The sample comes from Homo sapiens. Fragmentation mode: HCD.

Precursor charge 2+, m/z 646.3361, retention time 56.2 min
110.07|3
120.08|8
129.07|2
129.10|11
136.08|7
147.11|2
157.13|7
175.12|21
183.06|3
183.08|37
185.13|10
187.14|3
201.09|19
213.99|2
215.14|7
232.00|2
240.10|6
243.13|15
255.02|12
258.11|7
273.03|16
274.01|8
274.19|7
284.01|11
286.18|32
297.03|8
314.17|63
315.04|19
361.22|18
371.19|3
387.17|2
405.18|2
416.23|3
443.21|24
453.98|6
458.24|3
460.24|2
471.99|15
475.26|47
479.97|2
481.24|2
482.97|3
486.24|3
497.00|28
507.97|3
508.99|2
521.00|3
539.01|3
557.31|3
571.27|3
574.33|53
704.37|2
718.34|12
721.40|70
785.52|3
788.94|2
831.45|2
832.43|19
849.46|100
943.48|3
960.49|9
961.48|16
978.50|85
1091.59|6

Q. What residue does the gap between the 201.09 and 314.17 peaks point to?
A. Between the peaks lies a gap of 113.08, matching leucine or isoleucine (L/I), for which the residue mass is 113.08.

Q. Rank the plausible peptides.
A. (ac)-SALEQFVNSVR
Confidence: 99%
Other contenders: n/a

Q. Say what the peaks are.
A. y1 175.12, y2 274.19, y3 361.22, y4 475.26, y5 574.33, y6 721.40, y7 849.46, y8 978.50, y9 1091.59, b2 201.09, b3 314.17, b4 443.21, b5 571.27, b6 718.34, y4-NH3 458.24, y5-NH3 557.31, y6-NH3 704.37, y7-H2O 831.45, y7-NH3 832.43, y7-H2O++ 416.23, y8-H2O 960.49, y8-NH3 961.48, y8-NH3++ 481.24, b2-H2O 183.08, a3 286.18, internal-AL-CO 157.13, internal-AL 185.13, internal-LE-CO 215.14, internal-EQ-H2O 240.10, internal-LE 243.13, internal-EQ 258.11, internal-LEQ 371.19, internal-EQF-H2O 387.17, internal-EQF 405.18, immonium F 120.08

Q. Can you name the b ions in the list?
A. b2, b3, b4, b5 and b6.

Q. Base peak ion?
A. m/z 849.46 is y7: the last 7 residues (QFVNSVR), charge 1+.

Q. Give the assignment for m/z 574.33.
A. m/z 574.33 corresponds to y5, i.e. the last 5 residues (VNSVR), charge 1+.